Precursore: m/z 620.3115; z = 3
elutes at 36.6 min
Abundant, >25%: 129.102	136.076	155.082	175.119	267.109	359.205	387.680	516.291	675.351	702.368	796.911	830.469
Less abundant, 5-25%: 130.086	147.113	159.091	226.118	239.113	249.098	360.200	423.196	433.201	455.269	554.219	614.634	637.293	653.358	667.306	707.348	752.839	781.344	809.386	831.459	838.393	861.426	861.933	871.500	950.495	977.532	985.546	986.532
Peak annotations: y_6 702.368; y_5 516.291; y_7 830.469; y_1 175.119; b_2 267.109; y_14^2 796.911; b_5 554.219; a_2 239.113; y_15^2+i 861.933; b_2-18 249.098; y_3 360.200; y_15^2 861.426; b_6 667.306; y_8 977.532; b_7 781.344; p-17^3 614.634; immonium W 159.091; y_11^2 653.358
Candidate: HETADINTFKWGVANR
Reliability: confident, 99%
PTMs: none
Molecular formula: C82H123N25O25
Theoretical neutral mass: 1857.9122 Da
Backbone bonds with an ion: 11 of 15
Neutral mass: 1857.913 Da
Order not fixed by the main ion series: T3-D5, G12-V13, A14-N15

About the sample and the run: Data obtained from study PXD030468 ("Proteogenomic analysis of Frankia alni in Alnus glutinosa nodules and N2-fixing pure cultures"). Pellets lysed in LDS buffer with bead-beating, short SDS-PAGE, single-band in-gel reduction, iodoacetamide alkylation and trypsin digestion. NanoLC C18 60 min gradient on a Q Exactive HF, Top20 data-dependent acquisition, spectral counting. Recorded for this sample: organism: Frankia alni; strain: ACN14a. The peptides come from proteins digested with trypsin. Measurements were performed with Q Exactive HF as the instrument.